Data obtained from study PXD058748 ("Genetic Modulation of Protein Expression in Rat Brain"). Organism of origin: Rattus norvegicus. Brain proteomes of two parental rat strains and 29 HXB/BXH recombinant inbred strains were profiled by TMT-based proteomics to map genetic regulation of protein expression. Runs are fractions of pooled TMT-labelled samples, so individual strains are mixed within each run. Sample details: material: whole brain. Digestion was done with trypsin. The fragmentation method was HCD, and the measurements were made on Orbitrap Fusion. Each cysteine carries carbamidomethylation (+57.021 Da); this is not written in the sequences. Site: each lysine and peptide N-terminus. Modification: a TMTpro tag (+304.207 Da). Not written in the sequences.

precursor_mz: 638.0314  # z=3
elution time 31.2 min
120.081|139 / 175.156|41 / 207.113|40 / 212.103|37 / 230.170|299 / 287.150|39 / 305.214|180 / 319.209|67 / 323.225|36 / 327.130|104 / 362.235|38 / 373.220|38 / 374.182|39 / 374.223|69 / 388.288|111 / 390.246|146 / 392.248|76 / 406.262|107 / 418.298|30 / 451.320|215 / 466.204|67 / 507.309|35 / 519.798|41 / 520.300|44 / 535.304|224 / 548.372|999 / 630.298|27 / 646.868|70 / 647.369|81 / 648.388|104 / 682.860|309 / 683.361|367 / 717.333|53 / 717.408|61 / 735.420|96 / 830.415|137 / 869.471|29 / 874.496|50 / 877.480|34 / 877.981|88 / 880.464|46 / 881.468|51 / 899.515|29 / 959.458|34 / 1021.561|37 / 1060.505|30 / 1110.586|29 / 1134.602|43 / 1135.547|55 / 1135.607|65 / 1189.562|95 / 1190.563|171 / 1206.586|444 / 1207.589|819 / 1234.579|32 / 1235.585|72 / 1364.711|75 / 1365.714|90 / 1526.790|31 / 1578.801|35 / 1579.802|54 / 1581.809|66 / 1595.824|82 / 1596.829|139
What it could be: {"TEISFRPNDPK": "near certain, 99%"}
PTMs: only the fixed ones; Chemical formula: C73[13C]14H140N18[15N]4O25; Precursor error: +0.7 ppm; Cleavages seen: 7 of 10; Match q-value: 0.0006; Taxon: Rattus norvegicus; Precursor neutral mass: 1911.072 Da; Stretches of unproven order: F5-R6, P7-D9
Peak annotations:
120.081|139 (immonium F) / 175.156|41 (none) / 207.113|40 (none) / 212.103|37 (none) / 230.170|299 (none) / 287.150|39 (none) / 305.214|180 (cleaved tag) / 319.209|67 (none) / 323.225|36 (none) / 327.130|104 (internal PND) / 362.235|38 (none) / 373.220|38 (none) / 374.182|39 (none) / 374.223|69 (none) / 388.288|111 (none) / 390.246|146 (none) / 392.248|76 (none) / 406.262|107 (b1) / 418.298|30 (none) / 451.320|215 (y1) / 466.204|67 (none) / 507.309|35 (a2) / 519.798|41 (b6 2+) / 520.300|44 (b6 2+ 13C) / 535.304|224 (b2) / 548.372|999 (y2) / 630.298|27 (none) / 646.868|70 (none) / 647.369|81 (none) / 648.388|104 (b3) / 682.860|309 (b9 2+) / 683.361|367 (b9 2+ 13C) / 717.333|53 (none) / 717.408|61 (b4-H2O) / 735.420|96 (b4) / 830.415|137 (none) / 869.471|29 (none) / 874.496|50 (y5) / 877.480|34 (none) / 877.981|88 (none) / 880.464|46 (none) / 881.468|51 (none) / 899.515|29 (none) / 959.458|34 (none) / 1021.561|37 (b6-NH3) / 1060.505|30 (none) / 1110.586|29 (none) / 1134.602|43 (none) / 1135.547|55 (none) / 1135.607|65 (none) / 1189.562|95 (none) / 1190.563|171 (none) / 1206.586|444 (none) / 1207.589|819 (none) / 1234.579|32 (none) / 1235.585|72 (none) / 1364.711|75 (b9) / 1365.714|90 (b9 13C) / 1526.790|31 (none) / 1578.801|35 (none) / 1579.802|54 (none) / 1581.809|66 (none) / 1595.824|82 (none) / 1596.829|139 (none)